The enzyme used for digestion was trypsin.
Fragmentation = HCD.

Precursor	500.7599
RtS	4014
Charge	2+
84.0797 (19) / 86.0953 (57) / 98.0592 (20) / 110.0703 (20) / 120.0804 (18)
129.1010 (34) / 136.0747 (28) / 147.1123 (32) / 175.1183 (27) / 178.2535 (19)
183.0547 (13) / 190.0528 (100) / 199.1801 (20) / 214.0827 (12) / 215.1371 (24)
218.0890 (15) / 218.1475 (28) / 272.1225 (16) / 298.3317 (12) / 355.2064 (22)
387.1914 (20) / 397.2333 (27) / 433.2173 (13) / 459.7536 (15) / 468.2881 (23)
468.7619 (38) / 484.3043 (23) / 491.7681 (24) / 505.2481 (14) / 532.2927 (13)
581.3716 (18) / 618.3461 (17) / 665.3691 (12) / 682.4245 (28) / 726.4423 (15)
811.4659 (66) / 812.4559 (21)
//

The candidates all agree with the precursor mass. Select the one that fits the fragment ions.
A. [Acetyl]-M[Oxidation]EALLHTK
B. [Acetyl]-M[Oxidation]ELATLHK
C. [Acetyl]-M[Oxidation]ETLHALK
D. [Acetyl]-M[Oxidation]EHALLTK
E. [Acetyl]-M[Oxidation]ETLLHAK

Option E. Counting the matched b and y ions gives 4 for A, 4 for B, 6 for C, 4 for D and 8 for E.

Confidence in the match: 0.99
Matched peaks:
Imm-K-NH3 84.0797
Imm-L/I 86.0953
Imm-H 110.0703
y1-H2O 129.1010
y1 147.1123
b1 190.0528
int. TL 215.1371
y2 218.1475
y3 355.2064
y7-H2O^2 397.2333
y4 468.2881
parent-CH4SO^2 468.7619
y5 581.3716
y6 682.4245
y7 811.4659